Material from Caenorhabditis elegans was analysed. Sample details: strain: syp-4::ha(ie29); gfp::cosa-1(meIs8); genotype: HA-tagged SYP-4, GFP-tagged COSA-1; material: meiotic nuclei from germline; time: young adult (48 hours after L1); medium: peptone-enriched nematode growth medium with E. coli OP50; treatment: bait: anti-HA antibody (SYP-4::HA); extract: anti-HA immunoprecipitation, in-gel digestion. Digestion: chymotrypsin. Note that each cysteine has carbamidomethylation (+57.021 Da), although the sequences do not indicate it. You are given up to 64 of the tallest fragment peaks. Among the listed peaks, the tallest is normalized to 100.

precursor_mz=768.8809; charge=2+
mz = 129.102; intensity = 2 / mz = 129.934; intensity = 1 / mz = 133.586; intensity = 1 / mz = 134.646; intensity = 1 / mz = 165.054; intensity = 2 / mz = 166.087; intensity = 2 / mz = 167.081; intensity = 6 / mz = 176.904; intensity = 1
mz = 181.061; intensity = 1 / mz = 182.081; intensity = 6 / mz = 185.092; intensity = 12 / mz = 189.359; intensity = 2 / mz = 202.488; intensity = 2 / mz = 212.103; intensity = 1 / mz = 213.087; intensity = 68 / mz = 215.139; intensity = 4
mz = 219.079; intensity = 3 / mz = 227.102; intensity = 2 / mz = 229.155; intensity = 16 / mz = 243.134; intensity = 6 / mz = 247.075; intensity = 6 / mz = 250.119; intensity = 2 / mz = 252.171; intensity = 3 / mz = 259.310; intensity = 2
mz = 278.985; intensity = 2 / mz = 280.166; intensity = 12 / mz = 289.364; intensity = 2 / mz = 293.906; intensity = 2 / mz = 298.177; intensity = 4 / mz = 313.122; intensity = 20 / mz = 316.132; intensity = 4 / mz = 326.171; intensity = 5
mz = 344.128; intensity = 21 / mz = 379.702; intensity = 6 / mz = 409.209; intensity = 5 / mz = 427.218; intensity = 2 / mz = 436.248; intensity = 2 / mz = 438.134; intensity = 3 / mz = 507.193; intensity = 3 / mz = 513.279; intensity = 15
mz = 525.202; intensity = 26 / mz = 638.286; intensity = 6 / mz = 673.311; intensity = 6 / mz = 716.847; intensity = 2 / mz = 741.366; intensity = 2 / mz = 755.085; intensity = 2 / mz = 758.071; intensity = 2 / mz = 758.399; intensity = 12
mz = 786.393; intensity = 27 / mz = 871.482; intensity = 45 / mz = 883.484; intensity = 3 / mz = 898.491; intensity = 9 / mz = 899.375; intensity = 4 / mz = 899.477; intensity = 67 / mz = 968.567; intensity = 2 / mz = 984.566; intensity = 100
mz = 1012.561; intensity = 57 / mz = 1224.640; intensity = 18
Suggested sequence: LARGDCLIIPDMY
Conf.: 99%
Next best: none
Calculated monoisotopic mass: 1535.7476 Da | Share of listed intensity explained: 67% | Bond coverage: 7 of 12 | Protein match: Glutamate dehydrogenase (gdh-1, Q23621) | Organism: Caenorhabditis elegans | Neutral mass: 1535.747 Da | Residues the ladder does not order: L1-D5, P10-D11
Peak labels: 182.081 (y1), 313.122 (y2), 326.171 (IPD internal), 344.128 (PDM internal), 507.193 (y4-H2O), 513.279 (b5), 525.202 (y4), 638.286 (y5), 673.311 (b6), 758.399 (a7), 786.393 (b7), 871.482 (a8), 899.477 (b8), 984.566 (a9), 1012.561 (b9), 1224.640 (b11)